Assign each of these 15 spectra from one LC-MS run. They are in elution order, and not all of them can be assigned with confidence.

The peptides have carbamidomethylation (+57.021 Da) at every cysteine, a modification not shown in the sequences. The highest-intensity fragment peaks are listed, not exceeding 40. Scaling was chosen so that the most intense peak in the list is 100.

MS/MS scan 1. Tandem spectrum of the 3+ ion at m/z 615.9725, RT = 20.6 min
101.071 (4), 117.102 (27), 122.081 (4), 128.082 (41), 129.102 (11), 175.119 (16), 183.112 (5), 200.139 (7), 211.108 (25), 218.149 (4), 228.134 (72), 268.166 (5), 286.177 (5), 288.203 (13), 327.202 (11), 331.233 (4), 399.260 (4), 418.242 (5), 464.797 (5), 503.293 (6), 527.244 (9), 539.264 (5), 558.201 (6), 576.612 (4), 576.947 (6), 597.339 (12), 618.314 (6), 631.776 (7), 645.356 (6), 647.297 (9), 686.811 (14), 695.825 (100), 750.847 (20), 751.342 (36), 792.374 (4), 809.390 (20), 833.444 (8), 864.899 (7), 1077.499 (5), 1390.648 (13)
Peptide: VQVQPTDEDSKDAERK isolated at M+1, confident
Modifications: none; From protein: Protein LTV1 homolog (AXG93_1865s1110, A0A176WH87); Species: Marchantia polymorpha; Residues the ladder does not order: V1-Q2, T6-D7, E8-D9, S10-K11, A13-K16
Peak identities:
mz,ion
101.071,Q immonium
129.102,y1-H2O
200.139,a2
211.108,b2-NH3
228.134,b2
327.202,b3
503.293,y4
539.264,y9^2
558.201,PTDED internal
618.314,y5
647.297,y11^2
686.811,y12-H2O^2
695.825,y12^2
750.847,y13-H2O^2
751.342,y13-NH3^2
809.390,y14^2
833.444,y7
864.899,y15-NH3^2
1077.499,y9
1390.648,y12

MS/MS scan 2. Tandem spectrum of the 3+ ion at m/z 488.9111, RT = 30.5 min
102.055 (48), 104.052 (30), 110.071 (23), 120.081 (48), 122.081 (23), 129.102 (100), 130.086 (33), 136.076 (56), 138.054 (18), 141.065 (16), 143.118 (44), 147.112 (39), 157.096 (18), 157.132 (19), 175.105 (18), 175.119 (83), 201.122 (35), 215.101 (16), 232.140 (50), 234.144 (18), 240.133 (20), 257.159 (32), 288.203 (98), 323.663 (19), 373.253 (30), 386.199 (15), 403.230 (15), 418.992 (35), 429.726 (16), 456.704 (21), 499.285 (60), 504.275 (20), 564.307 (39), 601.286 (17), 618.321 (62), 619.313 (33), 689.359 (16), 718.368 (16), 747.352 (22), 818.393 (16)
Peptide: KQELM[Oxidation]AENTDLR isolated at M+1, confident
Modifications: oxidation on M5; From protein: Uncharacterized protein (AXG93_3217s1250, A0A176VWC8); Species: Marchantia polymorpha; Residues the ladder does not order: K1-Q2
Peak identities:
mz,ion
102.055,E immonium
104.052,M immonium
120.081,b2-H2O^2
175.119,y1
240.133,b2-NH3
257.159,b2
288.203,y2
323.663,b5^2
386.199,b3
403.230,y3
499.285,b4
504.275,y4
601.286,y5-NH3
618.321,y5
747.352,y6
818.393,y7

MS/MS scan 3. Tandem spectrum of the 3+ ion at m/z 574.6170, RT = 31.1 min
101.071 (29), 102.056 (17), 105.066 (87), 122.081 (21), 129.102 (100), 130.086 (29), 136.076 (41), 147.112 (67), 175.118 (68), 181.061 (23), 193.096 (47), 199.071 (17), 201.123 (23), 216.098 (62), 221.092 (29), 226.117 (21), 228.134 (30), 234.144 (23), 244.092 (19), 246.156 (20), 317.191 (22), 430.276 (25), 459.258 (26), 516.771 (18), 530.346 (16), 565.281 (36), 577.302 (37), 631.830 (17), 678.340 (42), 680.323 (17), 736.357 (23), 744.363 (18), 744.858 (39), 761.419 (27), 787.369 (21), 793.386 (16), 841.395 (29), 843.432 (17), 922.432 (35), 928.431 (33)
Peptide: SQQDINKNTDM[Oxidation]LAAR isolated at M+1, confident
Modifications: oxidation on M11; Residues the ladder does not order: S1-Q2, Q3-D4, I5-N8, T9-D10
Peak identities:
mz,ion
101.071,Q immonium
175.118,y1
199.071,b2-NH3
216.098,b2
246.156,y2
317.191,y3
430.276,y4
577.302,y5
631.830,y11^2
744.363,y13-H2O^2
744.858,y13-NH3^2
793.386,y7
843.432,y8-CH4SO
928.431,b8

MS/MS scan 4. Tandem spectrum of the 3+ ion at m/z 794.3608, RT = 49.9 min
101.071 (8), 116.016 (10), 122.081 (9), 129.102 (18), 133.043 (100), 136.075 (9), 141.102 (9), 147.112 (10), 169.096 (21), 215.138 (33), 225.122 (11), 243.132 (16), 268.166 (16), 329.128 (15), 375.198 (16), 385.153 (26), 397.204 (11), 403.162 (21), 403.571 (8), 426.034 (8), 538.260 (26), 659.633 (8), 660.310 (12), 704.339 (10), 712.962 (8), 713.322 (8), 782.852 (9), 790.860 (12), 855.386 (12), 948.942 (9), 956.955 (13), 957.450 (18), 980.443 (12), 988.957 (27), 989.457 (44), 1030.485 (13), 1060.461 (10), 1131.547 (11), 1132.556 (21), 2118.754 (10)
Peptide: ELCPAVESTM[Oxidation]NTGQGHIYNNK isolated at M+2, fairly confident
Modifications: oxidation on M10; Residues the ladder does not order: E1-L2, P4-V6, S8-N11, T12-I17
Peak identities:
mz,ion
101.071,Q immonium
129.102,y1-H2O
133.043,C(cam) immonium
136.075,Y immonium
147.112,y1
215.138,a2
225.122,b2-H2O
243.132,b2
268.166,PAV internal
329.128,CPA internal
375.198,y3
385.153,b3-H2O
397.204,PAVE internal
403.162,b3
538.260,y4
790.860,y14^2
855.386,y15^2
956.955,y18-CH4SO^2
957.450,y18-CH4SO^2 iso1
980.443,y18-NH3^2
988.957,y18^2
989.457,y18^2 iso1
1060.461,y19-NH3^2
1131.547,y10
1132.556,y10 iso1

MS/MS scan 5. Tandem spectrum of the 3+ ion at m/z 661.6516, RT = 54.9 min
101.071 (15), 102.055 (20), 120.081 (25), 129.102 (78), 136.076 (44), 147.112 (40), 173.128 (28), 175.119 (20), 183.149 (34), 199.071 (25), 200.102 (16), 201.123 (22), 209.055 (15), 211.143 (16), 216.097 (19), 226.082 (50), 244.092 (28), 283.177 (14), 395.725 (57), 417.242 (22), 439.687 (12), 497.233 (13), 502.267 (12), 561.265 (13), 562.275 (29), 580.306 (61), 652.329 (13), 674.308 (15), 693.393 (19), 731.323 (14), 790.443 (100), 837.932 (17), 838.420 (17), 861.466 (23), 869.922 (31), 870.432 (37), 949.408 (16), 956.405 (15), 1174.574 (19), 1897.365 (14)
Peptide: ENPGKFEDGM[Oxidation]APIYGAAAK isolated at M+1, fairly confident
Modifications: oxidation on M10; From protein: sphinganine-1-phosphate aldolase (AXG93_1847s1160, A0A176VI99); Species: Marchantia polymorpha; Residues the ladder does not order: E1-N2, P3-A11, G15-A18
Peak identities:
mz,ion
102.055,a1
120.081,F immonium
129.102,y1-H2O
136.076,Y immonium
147.112,y1
183.149,PI-CO internal
200.102,GAA internal
201.123,y2-NH3
211.143,PI internal
216.097,a2
226.082,b2-H2O
244.092,b2
283.177,PGK internal
395.725,y8^2
417.242,y5
502.267,PIYGA internal
580.306,y6
674.308,PGKFED internal
693.393,y7
790.443,y8
869.922,y17^2
956.405,b9-H2O

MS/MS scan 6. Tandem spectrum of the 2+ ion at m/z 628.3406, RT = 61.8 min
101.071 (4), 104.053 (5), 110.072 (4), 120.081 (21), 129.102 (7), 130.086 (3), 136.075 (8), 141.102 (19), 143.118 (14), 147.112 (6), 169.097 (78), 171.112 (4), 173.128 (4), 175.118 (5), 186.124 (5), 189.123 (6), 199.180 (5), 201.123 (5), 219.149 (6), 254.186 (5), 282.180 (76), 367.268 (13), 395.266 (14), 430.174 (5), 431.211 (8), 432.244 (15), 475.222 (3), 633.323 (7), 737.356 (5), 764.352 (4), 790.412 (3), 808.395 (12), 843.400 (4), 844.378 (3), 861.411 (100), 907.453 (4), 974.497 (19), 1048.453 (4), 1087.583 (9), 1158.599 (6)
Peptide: PAILPMSNPTSK, confident
Modifications: none; From protein: Malic enzyme (AXG93_473s1040, A0A176W3M0); Species: Marchantia polymorpha; Residues the ladder does not order: S7-N8, P9-S11
Peak identities:
mz,ion
104.053,M immonium
129.102,y1-H2O
130.086,y1-NH3
141.102,a2
147.112,y1
169.097,b2
254.186,a3
282.180,b3
367.268,a4
395.266,b4
430.174,PMSN internal
431.211,y8^2
432.244,y4
633.323,y6
764.352,y7
843.400,y8-H2O
844.378,y8-NH3
861.411,y8
974.497,y9
1087.583,y10
1158.599,y11

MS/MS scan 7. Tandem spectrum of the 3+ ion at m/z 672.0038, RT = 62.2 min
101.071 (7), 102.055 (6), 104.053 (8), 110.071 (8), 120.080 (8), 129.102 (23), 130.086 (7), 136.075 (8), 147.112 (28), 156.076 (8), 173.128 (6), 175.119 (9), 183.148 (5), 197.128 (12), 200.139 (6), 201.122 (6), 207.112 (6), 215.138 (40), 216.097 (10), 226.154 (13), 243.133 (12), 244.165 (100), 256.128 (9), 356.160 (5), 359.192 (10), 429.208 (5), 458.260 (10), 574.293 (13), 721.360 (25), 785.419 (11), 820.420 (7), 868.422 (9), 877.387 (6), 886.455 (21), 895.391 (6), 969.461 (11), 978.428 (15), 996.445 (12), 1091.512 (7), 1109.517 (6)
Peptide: ELMEAHTTTITNNVVDPK isolated at M+1, confident
Modifications: none; Residues the ladder does not order: E1-L2, E4-H6, T7-I10, N12-V14
Peak identities:
mz,ion
102.055,a1
104.053,M immonium
110.071,H immonium
129.102,y1-H2O
130.086,y1-NH3
147.112,y1
215.138,a2
216.097,TN internal
226.154,y2-H2O
243.133,b2
244.165,y2
356.160,b6^2
359.192,y3
429.208,TNNV internal
458.260,y4
785.419,y7
820.420,y15^2
886.455,y8
895.391,b8-H2O
996.445,b9-H2O
1109.517,b10-H2O

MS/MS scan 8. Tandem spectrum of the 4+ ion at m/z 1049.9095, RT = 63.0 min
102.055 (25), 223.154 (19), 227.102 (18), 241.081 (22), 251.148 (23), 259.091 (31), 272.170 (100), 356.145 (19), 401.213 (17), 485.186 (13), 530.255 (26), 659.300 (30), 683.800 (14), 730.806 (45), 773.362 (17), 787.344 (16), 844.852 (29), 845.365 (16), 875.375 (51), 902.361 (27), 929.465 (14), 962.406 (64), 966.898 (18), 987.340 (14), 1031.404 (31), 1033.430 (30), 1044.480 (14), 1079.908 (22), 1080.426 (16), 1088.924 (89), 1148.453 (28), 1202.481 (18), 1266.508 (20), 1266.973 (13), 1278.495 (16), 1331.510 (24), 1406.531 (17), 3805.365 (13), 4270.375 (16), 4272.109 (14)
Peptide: HIGAAAHDGVDGDDELDDEEDPEEEEEEDASSEEEEPR isolated at M+1, confident
Modifications: none; From protein: Vacuolar protein sorting-associated protein 41 homolog (Mp_6g00750, A0AAF6BM62); Species: Marchantia polymorpha; Residues the ladder does not order: H1-I2, G3-D8, G9-V10, G12-E15, P22-E24, S32-E33, P37-R38
Peak identities:
mz,ion
102.055,E immonium
223.154,a2
227.102,PE internal
241.081,EE-H2O internal
251.148,b2
259.091,EE internal
272.170,y2
356.145,PEE internal
401.213,y3
485.186,PEEE internal
530.255,y4
659.300,y5
730.806,b15^2
773.362,b8
787.344,b16^2
844.852,b17^2
875.375,y7
902.361,b18^2
929.465,b10
962.406,y8
966.898,b19^2
1031.404,b20^2
1033.430,y9
1044.480,b11
1079.908,b21-H2O^2
1088.924,b21^2
1148.453,y10
1266.508,b24^2
1406.531,y12

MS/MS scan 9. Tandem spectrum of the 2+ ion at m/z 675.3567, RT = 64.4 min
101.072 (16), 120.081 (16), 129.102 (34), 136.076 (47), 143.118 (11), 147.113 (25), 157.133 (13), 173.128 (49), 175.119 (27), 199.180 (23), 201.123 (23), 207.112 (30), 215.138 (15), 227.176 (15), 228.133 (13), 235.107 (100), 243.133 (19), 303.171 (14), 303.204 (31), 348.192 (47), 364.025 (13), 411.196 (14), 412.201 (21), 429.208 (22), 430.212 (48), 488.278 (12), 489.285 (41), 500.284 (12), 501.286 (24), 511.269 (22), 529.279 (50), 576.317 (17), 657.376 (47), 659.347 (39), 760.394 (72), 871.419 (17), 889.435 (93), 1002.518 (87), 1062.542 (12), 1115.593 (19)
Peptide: YAIIETGGQ[Deamidated]QLR, tentative; or YAIIETGGQQ[Deamidated]LR, tentative
Too few site-determining ions to place the modification firmly.
From protein: Large ribosomal subunit protein bL21c (rpl21, P06387); Species: Marchantia polymorpha
Peak identities under the best match:
mz,ion
101.072,Q immonium
136.076,Y immonium
175.119,y1
199.180,II-CO internal
207.112,a2
215.138,IE-CO internal
227.176,II internal
235.107,b2
243.133,IE internal
348.192,b3
659.347,y6
760.394,y7
871.419,y8-H2O
889.435,y8
1002.518,y9
1115.593,y10

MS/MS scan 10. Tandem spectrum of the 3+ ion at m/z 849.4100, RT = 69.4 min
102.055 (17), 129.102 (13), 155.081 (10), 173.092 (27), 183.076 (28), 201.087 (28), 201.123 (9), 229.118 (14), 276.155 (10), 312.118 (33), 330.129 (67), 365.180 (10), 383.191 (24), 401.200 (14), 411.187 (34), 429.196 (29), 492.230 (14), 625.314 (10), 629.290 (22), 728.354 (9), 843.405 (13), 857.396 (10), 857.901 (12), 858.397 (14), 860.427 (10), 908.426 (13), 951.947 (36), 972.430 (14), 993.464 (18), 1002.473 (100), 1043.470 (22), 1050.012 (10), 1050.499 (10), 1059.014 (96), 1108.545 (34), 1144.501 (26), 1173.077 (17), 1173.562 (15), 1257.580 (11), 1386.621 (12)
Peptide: EAEVITSTAEKELTADEVHSEEK isolated at M+1, confident
Modifications: none; From protein: Uncharacterized protein (MARPO_0081s0068, A0A2R6WKH0); Species: Marchantia polymorpha; Residues the ladder does not order: E1-A2, A9-K11, S20-E21, E22-K23
Peak identities:
mz,ion
102.055,a1
129.102,y1-H2O
173.092,a2
183.076,b2-H2O
201.087,b2
201.123,EV-CO internal
229.118,EV internal
276.155,y2
312.118,b3-H2O
330.129,b3
401.200,a4
411.187,b4-H2O
429.196,b4
492.230,y4
625.314,b6-H2O
629.290,y5
728.354,y6
843.405,parent-NH3^3
857.396,y7
857.901,y15^2
858.397,y15^2 iso1
908.426,y16^2
951.947,y17^2
972.430,y8
993.464,y18-H2O^2
1002.473,y18^2
1043.470,y9
1050.012,y19-H2O^2
1050.499,y19-NH3^2
1059.014,y19^2
1108.545,y20^2
1144.501,y10
1173.077,y21^2
1257.580,y11
1386.621,y12

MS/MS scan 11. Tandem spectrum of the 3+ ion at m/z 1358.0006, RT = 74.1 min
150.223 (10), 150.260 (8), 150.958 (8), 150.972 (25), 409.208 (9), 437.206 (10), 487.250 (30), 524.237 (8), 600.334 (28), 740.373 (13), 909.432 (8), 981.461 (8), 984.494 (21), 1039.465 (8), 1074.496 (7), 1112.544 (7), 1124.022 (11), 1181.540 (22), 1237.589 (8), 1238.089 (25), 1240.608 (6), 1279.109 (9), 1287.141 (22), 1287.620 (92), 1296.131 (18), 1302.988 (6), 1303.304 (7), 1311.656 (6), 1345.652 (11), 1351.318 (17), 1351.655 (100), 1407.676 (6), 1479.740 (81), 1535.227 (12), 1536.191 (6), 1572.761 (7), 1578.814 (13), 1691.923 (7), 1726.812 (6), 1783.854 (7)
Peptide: QPEVSASLDTSPEKHDEKDAVDIVPAAQQPTADLPQDK isolated at M+2, tentative
Peak identities:
mz,ion
437.206,b4-NH3
487.250,y4
524.237,b5-NH3
600.334,y5
740.373,y14^2
909.432,b9-H2O
981.461,b18-NH3^2
984.494,y9
1074.496,b20-NH3^2
1112.544,y10
1124.022,b21-NH3^2
1181.540,b22-NH3^2
1237.589,b23-H2O^2
1238.089,b23-NH3^2
1240.608,y11
1287.141,b24-H2O^2
1287.620,b24-NH3^2
1296.131,b24^2
1311.656,y12
1351.318,parent-H2O^3
1351.655,parent-NH3^3
1479.740,y14
1535.227,b29-NH3^2
1578.814,y15
1691.923,y16
1726.812,b33-H2O^2
1783.854,b34-NH3^2

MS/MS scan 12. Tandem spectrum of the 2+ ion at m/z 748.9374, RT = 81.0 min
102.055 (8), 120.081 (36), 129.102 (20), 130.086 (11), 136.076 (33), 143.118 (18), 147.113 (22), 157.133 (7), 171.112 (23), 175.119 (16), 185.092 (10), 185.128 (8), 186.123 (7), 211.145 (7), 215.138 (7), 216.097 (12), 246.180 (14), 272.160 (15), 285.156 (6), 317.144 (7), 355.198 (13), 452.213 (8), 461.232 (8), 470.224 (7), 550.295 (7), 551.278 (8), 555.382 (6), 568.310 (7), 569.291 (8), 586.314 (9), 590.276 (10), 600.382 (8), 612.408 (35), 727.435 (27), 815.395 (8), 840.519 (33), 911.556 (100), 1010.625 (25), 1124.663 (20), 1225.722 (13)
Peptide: GLTTNVALDGPLVVK, confident
Modifications: none; Termini: one end was not made by the enzyme; Residues the ladder does not order: G1-L2, P11-V13
Peak identities:
mz,ion
129.102,y1-H2O
130.086,y1-NH3
143.118,a2
147.113,y1
157.133,AL-CO internal
171.112,b2
185.128,AL internal
211.145,PL internal
215.138,LT internal
216.097,TN internal
246.180,y2
272.160,b3
285.156,NVA internal
317.144,TTN internal
355.198,b4-H2O
470.224,b5-NH3
555.382,y5
568.310,b6-H2O
569.291,b6-NH3
586.314,b6
612.408,y6
727.435,y7
840.519,y8
911.556,y9
1010.625,y10
1124.663,y11
1225.722,y12

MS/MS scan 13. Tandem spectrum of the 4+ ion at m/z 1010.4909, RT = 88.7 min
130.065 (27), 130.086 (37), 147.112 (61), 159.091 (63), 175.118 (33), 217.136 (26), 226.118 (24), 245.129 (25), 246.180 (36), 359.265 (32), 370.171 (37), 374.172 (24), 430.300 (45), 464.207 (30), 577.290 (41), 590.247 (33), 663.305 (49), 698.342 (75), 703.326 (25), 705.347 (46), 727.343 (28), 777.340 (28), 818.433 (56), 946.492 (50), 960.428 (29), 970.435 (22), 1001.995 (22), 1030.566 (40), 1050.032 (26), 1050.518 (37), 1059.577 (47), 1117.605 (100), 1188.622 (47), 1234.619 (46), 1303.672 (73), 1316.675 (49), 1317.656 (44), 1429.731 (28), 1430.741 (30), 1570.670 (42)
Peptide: KGPADTQPSSNGNASSAPNGTPGAAEQELWSETQELALVK isolated at M+1, fairly confident
Modifications: none; Residues the ladder does not order: K1-Q7, P8-A14, S15-A17, P18-T21, P22-L29, E32-L36
Peak identities:
mz,ion
130.086,y1-NH3
147.112,y1
159.091,W immonium
226.118,b5-H2O^2
246.180,y2
359.265,y3
370.171,SAPN internal
430.300,y4
663.305,b14^2
698.342,b7
777.340,b17-NH3^2
970.435,b21^2
1030.566,y9
1050.032,y19^2
1117.605,y10
1234.619,y23^2
1303.672,y11

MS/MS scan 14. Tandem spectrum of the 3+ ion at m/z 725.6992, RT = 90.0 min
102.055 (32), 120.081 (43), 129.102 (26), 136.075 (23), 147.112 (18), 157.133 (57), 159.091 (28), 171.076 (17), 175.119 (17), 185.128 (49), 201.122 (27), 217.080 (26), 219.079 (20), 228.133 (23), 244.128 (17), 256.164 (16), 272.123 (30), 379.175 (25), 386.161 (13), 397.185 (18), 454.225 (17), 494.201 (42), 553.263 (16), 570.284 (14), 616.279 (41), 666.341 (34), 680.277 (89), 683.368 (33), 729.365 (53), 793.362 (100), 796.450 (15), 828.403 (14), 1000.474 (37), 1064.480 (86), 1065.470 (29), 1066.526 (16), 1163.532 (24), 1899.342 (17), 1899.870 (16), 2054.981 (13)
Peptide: ALAENALISEVN[Deamidated]GVLWDM[Oxidation]GR, fairly confident
Modifications: deamidation on N12 and oxidation on M18; Residues the ladder does not order: A1-L2, E4-A6, S9-E10, N12-V14, M18-G19
Peak identities:
mz,ion
102.055,E immonium
157.133,a2
159.091,W immonium
175.119,y1
185.128,b2
201.122,IS internal
217.080,SE internal
256.164,b3
272.123,VN[Deamidated]G internal
379.175,y3
397.185,y6^2
494.201,y4
553.263,b6-NH3
570.284,b6
616.279,y5-CH4SO
666.341,b7-NH3
680.277,y5
683.368,b7
729.365,y6-CH4SO
793.362,y6
796.450,b8
1000.474,y9-CH4SO
1064.480,y9
1163.532,y10

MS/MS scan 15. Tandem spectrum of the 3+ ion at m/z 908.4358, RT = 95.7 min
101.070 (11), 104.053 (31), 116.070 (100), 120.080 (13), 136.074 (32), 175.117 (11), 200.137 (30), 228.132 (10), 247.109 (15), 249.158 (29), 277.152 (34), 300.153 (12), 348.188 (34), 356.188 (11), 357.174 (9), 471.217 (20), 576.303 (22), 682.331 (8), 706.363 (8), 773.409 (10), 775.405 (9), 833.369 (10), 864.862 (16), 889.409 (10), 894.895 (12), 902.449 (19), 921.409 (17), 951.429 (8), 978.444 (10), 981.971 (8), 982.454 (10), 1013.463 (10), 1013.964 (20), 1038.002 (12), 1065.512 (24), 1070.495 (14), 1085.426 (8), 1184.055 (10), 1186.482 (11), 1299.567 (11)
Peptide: YLALDPSAAYITGQCLHIN[Deamidated]GGM[Oxidation]LMP, leaning
Peak identities:
mz,ion
101.070,Q immonium
104.053,M immonium
116.070,y1
136.074,Y immonium
247.109,y2
249.158,a2
277.152,b2
300.153,ALD internal
348.188,b3
576.303,b5
902.449,b9
982.454,y18^2
1065.512,b10

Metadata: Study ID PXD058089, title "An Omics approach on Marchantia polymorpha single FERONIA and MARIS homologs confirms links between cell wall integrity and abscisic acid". Organism: Marchantia polymorpha. Conditions of this sample: run type: fraction series; material: thallus with rhizoids; pooled conditions: Tak-1, Tak-2, Mpfer-1, Mpmri-1; extract: strong cation exchange fractionation; fraction: SCX fraction 6. The digesting enzyme was trypsin. The fragmentation method was HCD, and the measurements were made on Q Exactive Plus.